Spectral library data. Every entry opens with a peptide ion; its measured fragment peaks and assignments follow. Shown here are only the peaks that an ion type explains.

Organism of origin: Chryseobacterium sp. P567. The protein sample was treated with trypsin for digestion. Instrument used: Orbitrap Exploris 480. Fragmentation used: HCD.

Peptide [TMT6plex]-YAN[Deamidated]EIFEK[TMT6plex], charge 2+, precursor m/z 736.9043
120.0808	93	imm F
136.0757	41	imm Y
230.1703	999	cleaved tag
365.2390	104	a1+
376.2760	431	y1+
393.2340	206	b1+
436.2758	36	a2+
464.2709	100	b2+
505.3185	128	y2+
579.2978	392	b3+
652.3870	246	y3+
680.3459	57	a4+
708.3405	313	b4+
727.9003	46	prec-H2O++
765.4722	110	y4+
793.4277	60	a5+
821.4235	209	b5+
876.5035	42	y5-H2O+
894.5133	195	y5+
968.4935	118	b6+
1009.5404	102	y6+
1080.5776	161	y7+
1097.5266	106	b7+
Certainty: 0.99

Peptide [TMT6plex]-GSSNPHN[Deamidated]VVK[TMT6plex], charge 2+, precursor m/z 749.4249
230.1702	512	cleaved tag
374.2240	156	b2+
376.2763	519	y1+
405.2088	79	b6++
413.7526	101	y5++
461.2554	124	b3+
462.7219	89	b7++
475.3440	321	y2+
512.2583	130	b8++
547.3017	173	a4+
574.4122	628	y3+
575.2988	999	b4+
689.4376	353	y4+
740.4197	310	prec-H2O++
740.9107	335	prec-NH3++
809.4099	172	b6+
826.4954	139	y5+
923.5517	633	y6+
924.4354	892	b7+
1023.5024	226	b8+
1122.5692	266	b9+
Certainty: 0.99

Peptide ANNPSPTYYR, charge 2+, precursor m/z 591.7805
136.0758	33	imm Y
157.0973	90	internal PS-CO
158.0923	72	a2+
167.0820	24	internal PS-H2O
168.0768	30	b2-H2O+
169.0607	191	b2-NH3+
171.1130	19	internal PT-CO
175.1189	151	y1+
185.0921	83	internal PS
186.0873	432	b2+
199.1081	36	internal PT
212.1034	67	internal NP
229.0929	69	internal NN
283.1043	104	b3-NH3+
300.1308	73	b3+
321.1561	29	y2-NH3+
338.1828	97	y2+
344.1605	26	internal PTY-H2O
350.1770	134	y5++
362.1717	42	internal PTY
384.6883	26	y6-H2O++
442.2204	30	y7++
467.1874	20	b5-NH3+
484.2203	43	b5+
501.2456	91	y3+
602.2943	105	y4+
681.3327	38	y5-H2O+
682.3210	70	b7+
699.3463	629	y5+
768.3708	29	y6-H2O+
786.3778	265	y6+
865.4203	73	y7-H2O+
883.4296	999	y7+
980.4504	30	y8-NH3+
997.4714	133	y8+
Certainty: 0.99